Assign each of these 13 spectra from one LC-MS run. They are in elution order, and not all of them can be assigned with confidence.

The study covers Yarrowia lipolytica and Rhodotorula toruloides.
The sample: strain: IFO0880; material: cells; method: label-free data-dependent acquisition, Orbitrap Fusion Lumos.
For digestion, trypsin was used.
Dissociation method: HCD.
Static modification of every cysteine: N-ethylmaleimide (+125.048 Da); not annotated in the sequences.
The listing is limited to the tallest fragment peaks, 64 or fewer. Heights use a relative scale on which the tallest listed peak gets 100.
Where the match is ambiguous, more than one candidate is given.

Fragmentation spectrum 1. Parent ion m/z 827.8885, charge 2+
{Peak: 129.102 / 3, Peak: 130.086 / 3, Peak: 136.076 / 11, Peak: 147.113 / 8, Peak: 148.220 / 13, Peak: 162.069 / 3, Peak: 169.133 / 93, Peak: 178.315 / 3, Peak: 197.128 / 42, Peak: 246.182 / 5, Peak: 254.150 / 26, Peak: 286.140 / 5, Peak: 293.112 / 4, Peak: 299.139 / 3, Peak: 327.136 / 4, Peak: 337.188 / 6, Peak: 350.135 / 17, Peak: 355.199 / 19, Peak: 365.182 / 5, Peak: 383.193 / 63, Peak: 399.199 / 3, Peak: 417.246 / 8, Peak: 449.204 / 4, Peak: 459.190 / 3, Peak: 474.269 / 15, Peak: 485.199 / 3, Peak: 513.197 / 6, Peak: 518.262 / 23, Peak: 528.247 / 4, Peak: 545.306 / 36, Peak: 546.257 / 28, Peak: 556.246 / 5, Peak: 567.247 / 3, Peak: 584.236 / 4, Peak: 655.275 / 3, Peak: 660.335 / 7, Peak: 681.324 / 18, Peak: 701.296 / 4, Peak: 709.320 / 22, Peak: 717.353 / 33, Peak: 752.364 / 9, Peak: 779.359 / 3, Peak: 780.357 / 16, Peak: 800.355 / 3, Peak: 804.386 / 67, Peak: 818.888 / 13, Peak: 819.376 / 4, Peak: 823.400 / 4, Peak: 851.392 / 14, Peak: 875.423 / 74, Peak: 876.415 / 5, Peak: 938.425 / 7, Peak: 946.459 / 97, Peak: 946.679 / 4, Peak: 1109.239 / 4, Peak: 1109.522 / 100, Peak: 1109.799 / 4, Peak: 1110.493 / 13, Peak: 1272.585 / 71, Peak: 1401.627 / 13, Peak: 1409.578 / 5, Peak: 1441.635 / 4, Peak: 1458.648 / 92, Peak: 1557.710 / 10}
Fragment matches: 129.102 = y1-H2O, 130.086 = y1-NH3, 136.076 = imm(Y), 147.113 = y1, 169.133 = a2, 197.128 = b2, 246.182 = y2, 254.150 = b3, 286.140 = int. VGE, 293.112 = int. EY, 299.139 = int. YY-CO, 327.136 = int. YY, 350.135 = int. GEY, 355.199 = a4, 365.182 = b4-H2O, 383.193 = b4, 417.246 = y4, 449.204 = int. VGEY, 474.269 = y5, 513.197 = int. GEYY, 518.262 = a5, 528.247 = b5-H2O, 545.306 = y6, 546.257 = b5, 660.335 = y7, 681.324 = a6, 709.320 = b6, 717.353 = y8, 752.364 = a7, 779.359 = y16++, 780.357 = b7, 804.386 = y9, 818.888 = precursor-H2O++, 819.376 = precursor-NH3++, 823.400 = a8, 851.392 = b8, 875.423 = y10, 938.425 = b9, 946.459 = y11, 1109.522 = y12, 1272.585 = y13, 1401.627 = y14, 1441.635 = y15-NH3, 1458.648 = y15, 1557.710 = y16
Proposed peptide: PVGEYYAASGDAGGNVK
Confidence: 99%
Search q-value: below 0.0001

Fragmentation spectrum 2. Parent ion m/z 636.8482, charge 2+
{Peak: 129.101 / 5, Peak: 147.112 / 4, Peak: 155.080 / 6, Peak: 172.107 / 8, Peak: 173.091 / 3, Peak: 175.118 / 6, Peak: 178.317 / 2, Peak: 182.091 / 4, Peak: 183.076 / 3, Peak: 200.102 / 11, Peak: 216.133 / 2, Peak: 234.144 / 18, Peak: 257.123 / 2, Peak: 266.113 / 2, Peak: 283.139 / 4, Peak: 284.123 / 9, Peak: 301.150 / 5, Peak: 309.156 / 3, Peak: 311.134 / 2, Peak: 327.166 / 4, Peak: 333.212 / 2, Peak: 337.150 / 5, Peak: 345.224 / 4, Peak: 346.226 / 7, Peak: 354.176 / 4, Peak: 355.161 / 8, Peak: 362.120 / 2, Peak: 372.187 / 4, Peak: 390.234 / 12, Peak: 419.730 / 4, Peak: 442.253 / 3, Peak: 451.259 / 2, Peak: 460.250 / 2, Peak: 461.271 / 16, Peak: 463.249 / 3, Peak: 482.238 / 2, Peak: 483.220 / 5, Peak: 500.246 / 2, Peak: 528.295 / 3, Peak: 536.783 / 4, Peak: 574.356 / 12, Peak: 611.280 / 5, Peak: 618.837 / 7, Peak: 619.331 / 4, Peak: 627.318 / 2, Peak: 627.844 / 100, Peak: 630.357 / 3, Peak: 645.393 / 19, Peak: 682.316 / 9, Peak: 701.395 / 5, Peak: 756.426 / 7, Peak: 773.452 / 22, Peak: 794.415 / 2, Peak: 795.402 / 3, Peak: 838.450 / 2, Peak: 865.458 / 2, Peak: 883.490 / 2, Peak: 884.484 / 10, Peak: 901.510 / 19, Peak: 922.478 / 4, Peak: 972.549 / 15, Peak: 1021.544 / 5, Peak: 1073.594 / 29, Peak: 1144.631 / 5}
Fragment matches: 129.101 = y1-H2O, 147.112 = y1, 155.080 = int. AT-H2O, 172.107 = a2, 173.091 = int. AT, 182.091 = b2-H2O, 183.076 = b2-NH3, 200.102 = b2, 216.133 = y2-H2O, 234.144 = y2, 257.123 = int. QQ, 283.139 = b3-H2O, 284.123 = b3-NH3, 301.150 = b3, 333.212 = y3, 354.176 = b4-H2O, 355.161 = b4-NH3, 372.187 = b4, 390.234 = y4, 442.253 = y9-H2O++, 451.259 = y9++, 461.271 = y5, 482.238 = b5-H2O, 483.220 = b5-NH3, 500.246 = b5, 528.295 = y11-H2O++, 574.356 = y6, 611.280 = b6-NH3, 627.844 = precursor-H2O++, 645.393 = y7, 682.316 = b7-NH3, 756.426 = y8-NH3, 773.452 = y8, 794.415 = b8-H2O, 795.402 = b8-NH3, 865.458 = b9-H2O, 884.484 = y9-NH3, 901.510 = y9, 922.478 = b10-H2O, 972.549 = y10, 1021.544 = b11-H2O, 1073.594 = y11, 1144.631 = y12
Proposed peptide: QATAQQALAGVSK
Confidence: 99%
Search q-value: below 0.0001

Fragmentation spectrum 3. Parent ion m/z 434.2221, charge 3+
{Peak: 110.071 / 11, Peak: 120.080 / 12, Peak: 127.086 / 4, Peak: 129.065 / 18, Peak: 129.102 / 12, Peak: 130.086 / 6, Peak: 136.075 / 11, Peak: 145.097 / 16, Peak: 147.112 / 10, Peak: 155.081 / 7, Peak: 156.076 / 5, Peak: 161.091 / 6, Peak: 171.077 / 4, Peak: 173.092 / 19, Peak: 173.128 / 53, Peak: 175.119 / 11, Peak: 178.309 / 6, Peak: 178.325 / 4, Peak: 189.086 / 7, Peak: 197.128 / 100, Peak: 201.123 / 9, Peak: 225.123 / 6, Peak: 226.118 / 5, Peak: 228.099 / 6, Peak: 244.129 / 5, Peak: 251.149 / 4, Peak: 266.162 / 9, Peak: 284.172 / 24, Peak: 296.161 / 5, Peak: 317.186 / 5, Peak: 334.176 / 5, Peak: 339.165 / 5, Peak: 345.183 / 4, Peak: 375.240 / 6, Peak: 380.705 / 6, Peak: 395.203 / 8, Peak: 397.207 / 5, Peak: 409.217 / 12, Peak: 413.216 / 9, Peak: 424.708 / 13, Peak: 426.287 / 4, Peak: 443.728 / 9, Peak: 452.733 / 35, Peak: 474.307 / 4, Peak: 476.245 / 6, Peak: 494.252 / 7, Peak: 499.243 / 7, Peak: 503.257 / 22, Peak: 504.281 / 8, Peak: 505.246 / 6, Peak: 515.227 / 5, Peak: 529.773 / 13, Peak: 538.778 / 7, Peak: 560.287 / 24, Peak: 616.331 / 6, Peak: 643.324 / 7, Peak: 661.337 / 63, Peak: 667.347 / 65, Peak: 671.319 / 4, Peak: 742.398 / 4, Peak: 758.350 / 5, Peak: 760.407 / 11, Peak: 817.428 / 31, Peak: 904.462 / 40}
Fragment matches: 110.071 = imm(H), 120.080 = imm(F), 129.102 = y1-H2O, 130.086 = y1-NH3, 145.097 = int. AT-CO, 147.112 = y1, 155.081 = int. AT-H2O, 161.091 = int. TS-CO, 171.077 = int. TS-H2O, 173.092 = int. AT, 173.128 = int. VT-CO, 189.086 = int. TS, 197.128 = a2, 201.123 = int. VT, 225.123 = b2, 226.118 = int. SGV-H2O, 244.129 = int. SGV, 266.162 = y2-H2O, 284.172 = y2, 296.161 = b3, 380.705 = y6++, 395.203 = y3-H2O, 397.207 = b4, 409.217 = y7++, 413.216 = y3, 443.728 = y8-H2O++, 452.733 = y8++, 494.252 = y9-H2O++, 503.257 = y9++, 515.227 = int. TFEH, 529.773 = y10-H2O++, 538.778 = y10++, 560.287 = y4, 643.324 = y5-H2O, 661.337 = y5, 742.398 = y6-H2O, 760.407 = y6, 817.428 = y7, 904.462 = y8
Proposed peptide: (-18.01)-EIATSGVTFEHK
Confidence: 70%
Alternative assignments: something unlisted, 30%

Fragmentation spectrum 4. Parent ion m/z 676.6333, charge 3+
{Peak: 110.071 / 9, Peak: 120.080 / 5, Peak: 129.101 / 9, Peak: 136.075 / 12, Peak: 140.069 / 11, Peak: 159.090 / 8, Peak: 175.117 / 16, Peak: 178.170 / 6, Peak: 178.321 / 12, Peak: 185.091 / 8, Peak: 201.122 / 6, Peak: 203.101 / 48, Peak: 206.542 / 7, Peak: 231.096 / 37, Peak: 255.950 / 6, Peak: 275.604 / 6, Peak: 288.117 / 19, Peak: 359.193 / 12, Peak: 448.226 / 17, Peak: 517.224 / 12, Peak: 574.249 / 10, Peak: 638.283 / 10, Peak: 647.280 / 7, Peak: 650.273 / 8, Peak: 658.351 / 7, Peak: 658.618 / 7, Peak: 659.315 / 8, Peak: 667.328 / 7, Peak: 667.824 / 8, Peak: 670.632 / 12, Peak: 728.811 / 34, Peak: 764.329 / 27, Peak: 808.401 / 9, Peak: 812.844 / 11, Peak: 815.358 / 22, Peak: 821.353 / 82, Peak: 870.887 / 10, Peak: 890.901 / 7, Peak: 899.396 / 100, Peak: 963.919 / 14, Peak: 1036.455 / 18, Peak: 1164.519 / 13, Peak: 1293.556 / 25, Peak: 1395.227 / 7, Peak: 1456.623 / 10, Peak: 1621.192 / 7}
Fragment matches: 110.071 = imm(H), 136.075 = imm(Y), 175.117 = y1, 203.101 = a2, 231.096 = b2, 288.117 = b3, 574.249 = y8-NH3++, 638.283 = y9-H2O++, 647.280 = y9++, 670.632 = precursor-H2O+++, 728.811 = y10++, 764.329 = y11++, 808.401 = y6, 812.844 = y12-NH3++, 821.353 = y12++, 870.887 = y13++, 899.396 = y14++, 963.919 = y15++, 1036.455 = y7, 1164.519 = y8, 1293.556 = y9, 1456.623 = y10
Proposed peptide: TEGVNAYEQCH(+15.99)HLTER
Confidence: 35%
Alternative assignments: TEGVNAYEQCHH(+15.99)LTER, 35%; something unlisted, 30%
The peaks do not settle the modification site.

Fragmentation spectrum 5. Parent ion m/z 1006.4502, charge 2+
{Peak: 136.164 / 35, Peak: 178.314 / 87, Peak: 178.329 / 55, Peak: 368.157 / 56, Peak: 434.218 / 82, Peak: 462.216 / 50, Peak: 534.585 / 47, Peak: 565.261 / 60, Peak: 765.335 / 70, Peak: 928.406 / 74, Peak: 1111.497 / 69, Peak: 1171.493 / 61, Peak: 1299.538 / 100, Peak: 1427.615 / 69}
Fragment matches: 434.218 = y3, 565.261 = y4, 765.335 = y6, 928.406 = y7, 1171.493 = y9, 1299.538 = y10, 1427.615 = y11
Proposed peptide: SLQQQQQQDYAEMMQR
Confidence: 90%
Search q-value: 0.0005

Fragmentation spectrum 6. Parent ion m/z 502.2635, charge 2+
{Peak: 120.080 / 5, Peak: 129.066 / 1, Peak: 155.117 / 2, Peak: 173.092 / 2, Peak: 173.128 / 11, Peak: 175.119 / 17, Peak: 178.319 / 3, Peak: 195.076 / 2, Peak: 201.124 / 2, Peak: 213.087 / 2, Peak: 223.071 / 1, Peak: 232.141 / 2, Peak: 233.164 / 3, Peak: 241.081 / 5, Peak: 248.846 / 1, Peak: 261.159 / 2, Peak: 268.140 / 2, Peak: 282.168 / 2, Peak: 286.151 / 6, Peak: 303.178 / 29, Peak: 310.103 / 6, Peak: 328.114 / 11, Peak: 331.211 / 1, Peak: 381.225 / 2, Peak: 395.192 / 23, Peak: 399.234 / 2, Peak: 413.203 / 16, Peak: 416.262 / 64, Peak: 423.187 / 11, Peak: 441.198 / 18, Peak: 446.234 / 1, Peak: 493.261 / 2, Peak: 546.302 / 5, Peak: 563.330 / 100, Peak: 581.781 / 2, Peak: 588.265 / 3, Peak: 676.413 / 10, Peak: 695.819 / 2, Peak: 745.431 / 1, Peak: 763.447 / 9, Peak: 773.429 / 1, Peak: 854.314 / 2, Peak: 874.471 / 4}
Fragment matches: 120.080 = imm(F), 173.128 = int. SL-CO, 175.119 = y1, 201.124 = int. SL, 213.087 = a2, 223.071 = b2-H2O, 233.164 = int. LF-CO, 241.081 = b2, 261.159 = int. LF, 282.168 = y4++, 286.151 = y2-NH3, 303.178 = y2, 310.103 = b3-H2O, 328.114 = b3, 399.234 = y3-NH3, 413.203 = a4, 416.262 = y3, 423.187 = b4-H2O, 441.198 = b4, 493.261 = precursor-H2O++, 546.302 = y4-NH3, 563.330 = y4, 588.265 = b5, 676.413 = y5, 745.431 = y6-H2O, 763.447 = y6, 874.471 = y7
Proposed peptide: EE(-18.01)SLFLQR
Confidence: 50%
Alternative assignments: E(-18.01)ESLFLQR, 35%
The peaks do not settle the modification site.

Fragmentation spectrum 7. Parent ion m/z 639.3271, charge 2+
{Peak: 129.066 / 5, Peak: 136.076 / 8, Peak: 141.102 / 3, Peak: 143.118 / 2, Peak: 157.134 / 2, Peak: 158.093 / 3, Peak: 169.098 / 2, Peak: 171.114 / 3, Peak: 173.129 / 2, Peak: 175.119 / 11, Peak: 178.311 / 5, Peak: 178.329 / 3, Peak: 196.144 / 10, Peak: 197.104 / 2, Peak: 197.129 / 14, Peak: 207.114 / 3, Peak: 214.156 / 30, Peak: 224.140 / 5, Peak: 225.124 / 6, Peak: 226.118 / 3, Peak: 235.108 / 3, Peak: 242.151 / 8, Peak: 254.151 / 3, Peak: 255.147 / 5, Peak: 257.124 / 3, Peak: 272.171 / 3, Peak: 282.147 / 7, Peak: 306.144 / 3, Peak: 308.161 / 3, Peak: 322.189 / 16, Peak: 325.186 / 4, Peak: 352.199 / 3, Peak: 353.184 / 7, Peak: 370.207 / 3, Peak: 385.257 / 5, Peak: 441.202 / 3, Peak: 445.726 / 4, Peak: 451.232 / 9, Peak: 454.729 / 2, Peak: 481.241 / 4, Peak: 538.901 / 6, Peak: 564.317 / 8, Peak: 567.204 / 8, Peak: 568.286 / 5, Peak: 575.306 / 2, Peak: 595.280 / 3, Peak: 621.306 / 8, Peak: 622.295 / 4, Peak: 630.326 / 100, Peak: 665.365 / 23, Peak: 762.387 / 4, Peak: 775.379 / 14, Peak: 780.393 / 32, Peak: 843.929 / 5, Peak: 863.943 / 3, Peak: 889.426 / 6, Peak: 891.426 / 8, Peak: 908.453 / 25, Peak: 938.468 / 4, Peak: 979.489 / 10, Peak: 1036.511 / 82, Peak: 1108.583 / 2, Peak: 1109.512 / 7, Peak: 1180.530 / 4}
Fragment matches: 129.066 = int. GA, 143.118 = int. IG-CO, 158.093 = y1-NH3, 171.114 = int. IG, 175.119 = y1, 214.156 = a2, 224.140 = b2-H2O, 225.124 = b2-NH3, 242.151 = b2, 257.124 = int. GAQ, 282.147 = b3-NH3, 322.189 = y2, 352.199 = b4-H2O, 353.184 = b4-NH3, 370.207 = b4, 445.726 = y7-H2O++, 451.232 = y3, 454.729 = y7++, 481.241 = b5-NH3, 564.317 = y4, 575.306 = y10++, 630.326 = precursor-H2O++, 665.365 = y5, 762.387 = y6-H2O, 780.393 = y6, 891.426 = y7-NH3, 908.453 = y7, 938.468 = b9-H2O, 979.489 = y8, 1036.511 = y9
Proposed peptide: QIGAQN(+0.98)TLEFR
Confidence: 99%
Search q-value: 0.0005

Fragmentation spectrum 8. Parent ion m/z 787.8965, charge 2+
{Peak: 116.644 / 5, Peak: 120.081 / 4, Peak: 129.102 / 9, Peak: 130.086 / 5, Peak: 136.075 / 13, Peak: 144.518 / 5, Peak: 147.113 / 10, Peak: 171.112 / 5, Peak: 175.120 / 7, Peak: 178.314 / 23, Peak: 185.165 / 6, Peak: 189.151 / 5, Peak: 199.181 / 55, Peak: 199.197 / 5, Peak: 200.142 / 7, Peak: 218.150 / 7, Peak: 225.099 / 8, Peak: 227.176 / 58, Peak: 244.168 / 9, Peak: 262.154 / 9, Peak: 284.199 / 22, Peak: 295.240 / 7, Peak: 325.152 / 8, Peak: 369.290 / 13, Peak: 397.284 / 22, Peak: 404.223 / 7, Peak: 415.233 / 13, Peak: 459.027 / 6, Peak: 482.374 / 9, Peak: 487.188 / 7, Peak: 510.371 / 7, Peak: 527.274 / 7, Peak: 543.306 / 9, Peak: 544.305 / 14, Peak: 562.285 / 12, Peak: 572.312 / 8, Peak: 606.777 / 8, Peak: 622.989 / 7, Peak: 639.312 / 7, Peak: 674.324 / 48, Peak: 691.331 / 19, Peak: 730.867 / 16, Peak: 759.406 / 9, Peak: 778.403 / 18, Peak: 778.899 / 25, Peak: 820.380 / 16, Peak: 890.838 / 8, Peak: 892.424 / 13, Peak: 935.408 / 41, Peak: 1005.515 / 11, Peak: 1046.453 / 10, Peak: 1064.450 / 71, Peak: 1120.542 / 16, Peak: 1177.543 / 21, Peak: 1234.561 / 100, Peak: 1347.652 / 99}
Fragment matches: 129.102 = y1-H2O, 130.086 = y1-NH3, 147.113 = y1, 199.181 = a2, 200.142 = y2-H2O, 218.150 = y2, 227.176 = b2, 284.199 = int. LLG, 369.290 = a4, 397.284 = b4, 404.223 = y4, 482.374 = a5, 510.371 = b5, 562.285 = y6, 674.324 = y13++, 691.331 = y7, 730.867 = y14++, 778.403 = precursor-H2O++, 778.899 = precursor-NH3++, 820.380 = y8, 935.408 = y9, 1046.453 = y10-H2O, 1064.450 = y10, 1177.543 = y11, 1234.561 = y12, 1347.652 = y13
Proposed peptide: ILLGLEDEESADAAK selected as M+1
Confidence: 90%
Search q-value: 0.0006
Organism: Rhodotorula toruloides

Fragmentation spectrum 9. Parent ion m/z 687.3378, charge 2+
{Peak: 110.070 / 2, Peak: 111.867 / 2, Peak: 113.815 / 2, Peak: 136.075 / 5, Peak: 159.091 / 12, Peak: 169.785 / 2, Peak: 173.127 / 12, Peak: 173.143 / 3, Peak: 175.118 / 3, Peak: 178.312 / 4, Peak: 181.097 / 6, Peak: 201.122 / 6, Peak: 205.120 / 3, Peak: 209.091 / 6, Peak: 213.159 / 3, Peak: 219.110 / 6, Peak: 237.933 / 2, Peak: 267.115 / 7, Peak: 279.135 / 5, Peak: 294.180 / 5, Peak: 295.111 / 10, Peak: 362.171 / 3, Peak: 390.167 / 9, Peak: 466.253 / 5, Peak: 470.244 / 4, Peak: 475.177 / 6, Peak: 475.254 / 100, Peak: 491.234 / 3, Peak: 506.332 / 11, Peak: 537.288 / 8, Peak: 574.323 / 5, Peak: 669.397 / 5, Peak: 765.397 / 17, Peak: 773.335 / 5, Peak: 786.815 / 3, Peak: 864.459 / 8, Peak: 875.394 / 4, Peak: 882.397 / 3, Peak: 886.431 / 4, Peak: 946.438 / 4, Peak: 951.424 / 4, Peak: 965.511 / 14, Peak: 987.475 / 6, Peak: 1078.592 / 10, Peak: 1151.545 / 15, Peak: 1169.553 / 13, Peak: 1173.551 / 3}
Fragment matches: 110.070 = imm(H), 159.091 = imm(W), 173.127 = a2, 201.122 = b2, 205.120 = y2, 470.244 = b4-H2O, 773.335 = y8, 886.431 = y9, 987.475 = y10, 1151.545 = b11-H2O, 1169.553 = b11, 1173.551 = y11
Proposed peptide: SLWTLAAHDSSVS
Confidence: 90%
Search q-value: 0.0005

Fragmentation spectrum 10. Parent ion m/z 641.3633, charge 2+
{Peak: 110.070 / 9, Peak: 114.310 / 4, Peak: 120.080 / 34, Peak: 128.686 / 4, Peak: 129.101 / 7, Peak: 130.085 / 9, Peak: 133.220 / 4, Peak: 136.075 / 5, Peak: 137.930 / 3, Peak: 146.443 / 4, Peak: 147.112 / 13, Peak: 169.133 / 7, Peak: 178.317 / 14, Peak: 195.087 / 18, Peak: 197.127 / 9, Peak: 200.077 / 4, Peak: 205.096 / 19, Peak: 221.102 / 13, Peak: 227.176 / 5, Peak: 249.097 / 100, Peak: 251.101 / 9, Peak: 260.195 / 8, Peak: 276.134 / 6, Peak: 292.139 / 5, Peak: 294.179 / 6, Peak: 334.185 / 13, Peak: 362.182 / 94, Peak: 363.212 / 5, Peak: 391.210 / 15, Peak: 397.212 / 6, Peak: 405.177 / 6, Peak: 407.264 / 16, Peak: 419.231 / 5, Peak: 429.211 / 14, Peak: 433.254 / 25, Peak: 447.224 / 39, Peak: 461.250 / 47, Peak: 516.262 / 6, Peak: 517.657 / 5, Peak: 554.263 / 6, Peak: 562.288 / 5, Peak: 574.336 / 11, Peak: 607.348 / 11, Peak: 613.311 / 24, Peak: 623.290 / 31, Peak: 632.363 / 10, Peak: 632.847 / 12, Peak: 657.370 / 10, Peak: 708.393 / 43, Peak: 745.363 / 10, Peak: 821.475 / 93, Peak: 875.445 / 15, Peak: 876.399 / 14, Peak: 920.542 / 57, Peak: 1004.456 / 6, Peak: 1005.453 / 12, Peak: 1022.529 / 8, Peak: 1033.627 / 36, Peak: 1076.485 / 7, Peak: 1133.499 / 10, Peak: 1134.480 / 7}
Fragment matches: 110.070 = imm(H), 120.080 = imm(F), 129.101 = y1-H2O, 130.085 = y1-NH3, 147.112 = y1, 221.102 = a2, 249.097 = b2, 260.195 = y2, 334.185 = a3, 362.182 = b3, 407.264 = y3, 433.254 = a4, 461.250 = b4, 574.336 = b5, 607.348 = y5, 632.363 = precursor-H2O++, 632.847 = precursor-NH3++, 657.370 = b6-H2O, 708.393 = y6, 821.475 = y7, 920.542 = y8, 1022.529 = b9, 1033.627 = y9
Proposed peptide: (-18.01)-EHLVLTAEFLK
Confidence: 75%
Alternative assignments: something unlisted, 25%

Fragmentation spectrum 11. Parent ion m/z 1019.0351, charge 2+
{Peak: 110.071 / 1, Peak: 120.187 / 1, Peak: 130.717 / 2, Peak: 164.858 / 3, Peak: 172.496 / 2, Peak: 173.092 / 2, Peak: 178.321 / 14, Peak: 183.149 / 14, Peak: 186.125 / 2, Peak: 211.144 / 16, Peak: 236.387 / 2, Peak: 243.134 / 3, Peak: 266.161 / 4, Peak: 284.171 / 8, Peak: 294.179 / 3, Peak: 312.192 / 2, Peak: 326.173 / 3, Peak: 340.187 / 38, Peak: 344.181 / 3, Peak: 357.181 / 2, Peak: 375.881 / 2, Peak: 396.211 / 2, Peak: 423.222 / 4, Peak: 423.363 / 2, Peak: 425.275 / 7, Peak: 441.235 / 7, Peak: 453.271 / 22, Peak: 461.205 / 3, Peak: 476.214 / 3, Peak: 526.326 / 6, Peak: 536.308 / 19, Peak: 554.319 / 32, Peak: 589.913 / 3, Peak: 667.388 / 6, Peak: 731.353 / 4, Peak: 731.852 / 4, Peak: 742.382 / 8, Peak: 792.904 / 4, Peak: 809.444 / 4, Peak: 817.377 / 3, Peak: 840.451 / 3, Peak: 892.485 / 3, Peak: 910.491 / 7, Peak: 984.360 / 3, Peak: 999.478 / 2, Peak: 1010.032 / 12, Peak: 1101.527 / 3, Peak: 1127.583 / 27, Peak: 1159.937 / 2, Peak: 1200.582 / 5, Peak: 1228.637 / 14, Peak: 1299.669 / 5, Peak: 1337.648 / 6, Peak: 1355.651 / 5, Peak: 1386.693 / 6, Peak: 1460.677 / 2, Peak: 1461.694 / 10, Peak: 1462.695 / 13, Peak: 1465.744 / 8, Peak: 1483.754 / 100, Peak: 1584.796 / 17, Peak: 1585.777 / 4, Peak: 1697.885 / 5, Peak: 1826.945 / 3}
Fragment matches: 110.071 = imm(H), 173.092 = int. AT, 183.149 = a2, 211.144 = b2, 243.134 = int. LE, 266.161 = y2-H2O, 284.171 = y2, 312.192 = a3, 326.173 = int. ELT-H2O, 340.187 = b3, 344.181 = int. ELT, 425.275 = a4, 441.235 = int. ELTP, 453.271 = b4, 461.205 = int. PTFD, 476.214 = int. FDVN, 526.326 = a5, 536.308 = b5-H2O, 554.319 = b5, 667.388 = y6, 742.382 = y14++, 792.904 = y15++, 809.444 = b8, 840.451 = y16-H2O++, 892.485 = b9-H2O, 910.491 = b9, 1010.032 = precursor-H2O++, 1127.583 = y10, 1228.637 = y11, 1299.669 = y12, 1386.693 = y13, 1465.744 = y14-H2O, 1483.754 = y14, 1584.796 = y15, 1697.885 = y16, 1826.945 = y17
Proposed peptide: PLELTPSATPTFDVNAVHK
Confidence: 99%
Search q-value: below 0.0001

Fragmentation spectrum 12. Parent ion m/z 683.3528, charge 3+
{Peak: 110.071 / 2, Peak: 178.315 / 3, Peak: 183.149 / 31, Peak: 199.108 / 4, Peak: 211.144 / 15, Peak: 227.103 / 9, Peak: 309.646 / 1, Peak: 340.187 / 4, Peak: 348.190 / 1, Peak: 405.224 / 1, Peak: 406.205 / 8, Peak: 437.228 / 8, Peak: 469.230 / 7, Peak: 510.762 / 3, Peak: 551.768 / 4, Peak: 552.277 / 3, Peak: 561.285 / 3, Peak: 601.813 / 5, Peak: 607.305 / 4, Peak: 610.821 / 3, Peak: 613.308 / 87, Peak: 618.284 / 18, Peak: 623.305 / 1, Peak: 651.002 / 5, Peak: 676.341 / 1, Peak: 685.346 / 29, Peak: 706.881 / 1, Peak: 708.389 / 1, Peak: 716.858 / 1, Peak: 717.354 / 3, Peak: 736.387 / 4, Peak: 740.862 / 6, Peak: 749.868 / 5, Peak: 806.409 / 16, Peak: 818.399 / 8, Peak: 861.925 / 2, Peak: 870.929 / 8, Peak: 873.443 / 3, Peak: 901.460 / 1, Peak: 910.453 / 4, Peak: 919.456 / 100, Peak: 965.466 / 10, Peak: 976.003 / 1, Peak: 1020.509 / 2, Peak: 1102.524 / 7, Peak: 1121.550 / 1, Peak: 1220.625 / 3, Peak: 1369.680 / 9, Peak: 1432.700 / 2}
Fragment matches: 110.071 = imm(H), 183.149 = a2, 199.108 = int. PE-CO, 211.144 = b2, 227.103 = int. PE, 309.646 = y6++, 340.187 = int. LPE, 348.190 = int. FTV, 405.224 = int. PGIH, 406.205 = y4, 469.230 = int. PEIE, 551.768 = y10++, 613.308 = y17+++, 618.284 = y6, 623.305 = int. PEIEPG, 651.002 = y18+++, 676.341 = y13-H2O++, 685.346 = y13++, 706.881 = b13-H2O++, 717.354 = y7, 740.862 = y14-H2O++, 749.868 = y14++, 806.409 = y15++, 818.399 = y8, 861.925 = y16-H2O++, 870.929 = y16++, 910.453 = y17-H2O++, 919.456 = y17++, 965.466 = y9, 976.003 = y18++, 1102.524 = y10, 1369.680 = y13
Proposed peptide: PLPEIEPGIHFTVPDGSSR
Confidence: 99%
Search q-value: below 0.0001

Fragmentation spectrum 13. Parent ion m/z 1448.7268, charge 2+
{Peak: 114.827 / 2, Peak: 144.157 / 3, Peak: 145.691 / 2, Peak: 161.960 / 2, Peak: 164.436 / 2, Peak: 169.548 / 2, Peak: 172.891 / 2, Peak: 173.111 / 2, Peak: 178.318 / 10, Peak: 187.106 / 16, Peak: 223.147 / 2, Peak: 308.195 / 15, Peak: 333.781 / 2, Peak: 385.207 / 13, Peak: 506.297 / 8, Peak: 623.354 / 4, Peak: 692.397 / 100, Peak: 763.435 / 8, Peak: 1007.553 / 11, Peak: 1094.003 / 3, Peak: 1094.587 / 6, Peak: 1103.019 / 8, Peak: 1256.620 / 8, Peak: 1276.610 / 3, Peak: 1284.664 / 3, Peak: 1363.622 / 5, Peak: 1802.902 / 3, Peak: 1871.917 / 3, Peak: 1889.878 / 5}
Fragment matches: 187.106 = y2, 308.195 = int. PPI, 385.207 = y4, 506.297 = int. PPIPT, 623.354 = int. PFAPPI, 692.397 = y7, 763.435 = y8, 1007.553 = y10, 1094.587 = y11, 1103.019 = b23++, 1256.620 = b26++, 1276.610 = b13, 1284.664 = y27++, 1363.622 = b14, 1802.902 = b19, 1871.917 = b20-H2O, 1889.878 = b20
Proposed peptide: EAQPSPANVSHASSPTAAVSPFAPPIPTPA
Confidence: 90%
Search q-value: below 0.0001
Organism: Rhodotorula toruloides